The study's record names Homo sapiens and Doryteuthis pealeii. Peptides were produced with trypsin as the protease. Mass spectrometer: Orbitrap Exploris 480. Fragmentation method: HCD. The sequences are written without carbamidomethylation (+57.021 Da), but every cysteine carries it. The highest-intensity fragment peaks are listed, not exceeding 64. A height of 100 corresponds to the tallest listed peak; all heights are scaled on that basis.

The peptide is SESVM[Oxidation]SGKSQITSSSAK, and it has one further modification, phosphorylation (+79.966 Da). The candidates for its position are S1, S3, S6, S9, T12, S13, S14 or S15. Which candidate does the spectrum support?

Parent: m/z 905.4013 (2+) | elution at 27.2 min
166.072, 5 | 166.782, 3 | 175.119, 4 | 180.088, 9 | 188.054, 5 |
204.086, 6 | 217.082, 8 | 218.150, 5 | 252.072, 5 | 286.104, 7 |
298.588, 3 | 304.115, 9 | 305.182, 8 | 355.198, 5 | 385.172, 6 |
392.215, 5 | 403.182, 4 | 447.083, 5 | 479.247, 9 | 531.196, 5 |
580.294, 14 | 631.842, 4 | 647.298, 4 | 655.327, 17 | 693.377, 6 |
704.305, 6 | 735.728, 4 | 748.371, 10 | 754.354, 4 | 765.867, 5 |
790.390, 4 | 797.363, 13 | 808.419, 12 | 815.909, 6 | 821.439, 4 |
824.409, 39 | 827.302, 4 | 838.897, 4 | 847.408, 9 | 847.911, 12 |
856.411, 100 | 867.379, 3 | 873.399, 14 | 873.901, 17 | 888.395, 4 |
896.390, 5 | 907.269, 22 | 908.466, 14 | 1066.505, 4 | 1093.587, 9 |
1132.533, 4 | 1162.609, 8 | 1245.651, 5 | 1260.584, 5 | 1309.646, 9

The site turns out to be S6: SESVM[Oxidation]S[Phospho]GKSQITSSSAK. b3+ at 304.115, y13++ at 704.305 and y12+ at 1260.584 can be matched with the modification on S6, but not with it on S3. Localization to S6 is in line with y9+ at 908.466 and y11+ at 1093.587; localization to S9 is not. The site that agrees with b2+ at 217.082, b3+ at 304.115 and y15++ at 797.363 is S6 and not S1.

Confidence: 99%
Annotation:
* 856.41 = precursor-H3PO4++
* 873.90 = precursor-CH4SO++ M+1
* 655.33 = y13-H3PO4++
* 908.47 = y9+
* 580.29 = y6+
* 873.40 = precursor-CH4SO++
* 797.36 = y15++
* 748.37 = y15-H3PO4++
* 479.25 = y5+
* 304.12 = b3+
* 1093.59 = y11+
* 1309.65 = y13-H3PO4+
* 305.18 = y3+
* 217.08 = b2+
* 1162.61 = y12-H3PO4+
* 286.10 = b3-H2O+
* 385.17 = b4-H2O+
* 704.31 = y13++
* 693.38 = y7+
* 218.15 = y2+
* 896.39 = precursor-H2O++
* 392.22 = y4+
* 1260.58 = y12+
* 821.44 = y8+
* 1132.53 = b11-H3PO4+
* 403.18 = b4+